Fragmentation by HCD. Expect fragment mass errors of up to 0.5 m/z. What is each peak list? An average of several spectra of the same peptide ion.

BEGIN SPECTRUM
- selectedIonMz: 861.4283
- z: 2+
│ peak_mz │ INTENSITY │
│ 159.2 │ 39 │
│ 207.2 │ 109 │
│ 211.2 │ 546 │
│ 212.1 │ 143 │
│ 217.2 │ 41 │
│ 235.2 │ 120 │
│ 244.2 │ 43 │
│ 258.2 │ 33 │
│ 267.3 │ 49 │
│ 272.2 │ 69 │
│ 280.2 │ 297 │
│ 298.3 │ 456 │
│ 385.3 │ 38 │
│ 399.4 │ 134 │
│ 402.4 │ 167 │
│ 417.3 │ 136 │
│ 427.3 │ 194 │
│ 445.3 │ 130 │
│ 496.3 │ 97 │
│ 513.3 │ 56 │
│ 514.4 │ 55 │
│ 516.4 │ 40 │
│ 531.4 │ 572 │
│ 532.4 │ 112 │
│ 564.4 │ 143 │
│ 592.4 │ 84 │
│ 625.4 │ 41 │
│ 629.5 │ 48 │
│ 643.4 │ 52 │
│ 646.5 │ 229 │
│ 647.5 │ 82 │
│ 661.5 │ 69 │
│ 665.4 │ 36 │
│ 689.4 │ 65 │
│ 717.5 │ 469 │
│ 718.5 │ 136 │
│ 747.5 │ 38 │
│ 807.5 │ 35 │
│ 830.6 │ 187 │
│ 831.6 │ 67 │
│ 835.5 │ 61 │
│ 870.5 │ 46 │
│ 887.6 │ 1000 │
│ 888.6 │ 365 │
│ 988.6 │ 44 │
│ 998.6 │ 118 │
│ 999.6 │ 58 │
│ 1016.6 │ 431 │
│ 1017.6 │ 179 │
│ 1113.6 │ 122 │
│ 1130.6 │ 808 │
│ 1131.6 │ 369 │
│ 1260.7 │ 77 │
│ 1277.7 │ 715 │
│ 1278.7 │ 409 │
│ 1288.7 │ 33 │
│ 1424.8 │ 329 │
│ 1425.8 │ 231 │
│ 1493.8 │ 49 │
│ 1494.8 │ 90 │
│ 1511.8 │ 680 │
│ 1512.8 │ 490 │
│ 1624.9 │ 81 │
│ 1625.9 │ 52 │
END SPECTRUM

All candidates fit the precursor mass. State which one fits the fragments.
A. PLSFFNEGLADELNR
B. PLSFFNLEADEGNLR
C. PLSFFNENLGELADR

The answer is PLSFFNEGLADELNR, option A.

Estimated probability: 99%
Annotation:
887.6: y8
1130.6: y10
1277.7: y11
1511.8: y13
531.4: y4
211.2: b2
1512.8: y13 iso1
717.5: y6
298.3: b3
1016.6: y9
1278.7: y11 iso1
1131.6: y10 iso1
888.6: y8 iso1
1424.8: y12
280.2: b3-H2O
1425.8: y12 iso1
646.5: y5
427.3: b4-H2O
830.6: y7
1017.6: y9 iso1
402.4: y3
564.4: a5
718.5: y6 iso1
417.3: a4
445.3: b4
1113.6: y10-NH3
998.6: y9-H2O
532.4: y4 iso1
1494.8: y13-NH3
592.4: b5
647.5: y5 iso1
1624.9: y14
1260.7: y11-NH3
272.2: y2-NH3
831.6: y7 iso1
689.4: b6-NH3
835.5: b7
513.3: y4-H2O
1625.9: y14 iso1
1493.8: y13-H2O
629.5: y5-NH3
870.5: y8-NH3
988.6: b9-NH3
385.3: y3-NH3
747.5: y13-H2O^2+
807.5: a7